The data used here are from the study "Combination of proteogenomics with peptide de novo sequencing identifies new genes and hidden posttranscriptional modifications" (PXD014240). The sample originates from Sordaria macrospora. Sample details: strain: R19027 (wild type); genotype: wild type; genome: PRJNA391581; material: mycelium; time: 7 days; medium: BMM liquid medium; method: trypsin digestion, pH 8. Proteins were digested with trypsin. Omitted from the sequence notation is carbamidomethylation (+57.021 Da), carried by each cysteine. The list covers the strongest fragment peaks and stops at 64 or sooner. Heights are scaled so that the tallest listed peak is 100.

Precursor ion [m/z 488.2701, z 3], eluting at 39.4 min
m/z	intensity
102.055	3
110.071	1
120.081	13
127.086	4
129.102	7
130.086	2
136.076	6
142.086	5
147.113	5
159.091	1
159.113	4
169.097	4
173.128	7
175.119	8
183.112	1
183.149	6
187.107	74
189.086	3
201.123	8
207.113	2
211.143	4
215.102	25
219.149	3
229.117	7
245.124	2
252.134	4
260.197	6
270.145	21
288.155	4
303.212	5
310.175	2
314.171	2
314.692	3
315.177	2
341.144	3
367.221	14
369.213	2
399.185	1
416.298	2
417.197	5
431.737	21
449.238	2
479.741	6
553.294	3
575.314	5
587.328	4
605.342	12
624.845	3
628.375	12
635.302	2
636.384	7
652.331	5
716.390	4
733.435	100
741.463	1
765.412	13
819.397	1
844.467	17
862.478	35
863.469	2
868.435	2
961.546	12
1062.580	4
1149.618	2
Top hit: DVVSTVEPGYLRK (very strong, 99%)
Molecular formula: C65H107N17O21; Calculated monoisotopic mass: 1461.7827 Da; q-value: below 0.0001; Protein: Aromatic-L-amino-acid decarboxylase (SMACR_00940, A0A8S8ZWU6); Protein positions: 28-40; Protein's organism: Sordaria macrospora; Measured neutral mass: 1461.788 Da
Peak annotations: 102.055 immonium E, 129.102 y1-H2O+, 130.086 y1-NH3+, 136.076 immonium Y, 147.113 y1+, 173.128 internal TV-CO, 183.112 internal TV-H2O, 187.107 a2+, 189.086 internal ST, 201.123 internal TV, 215.102 b2+, 229.117 internal VE, 270.145 internal VST-H2O, 288.155 internal VST, 303.212 y2+, 314.171 b3+, 367.221 y6++, 416.298 y3+, 417.197 internal STVE, 431.737 y7++, 575.314 y10++, 587.328 internal PGYLR, 624.845 y11++, 636.384 y5+, 733.435 y6+, 844.467 y7-H2O+, 862.478 y7+, 961.546 y8+, 1062.580 y9+, 1149.618 y10+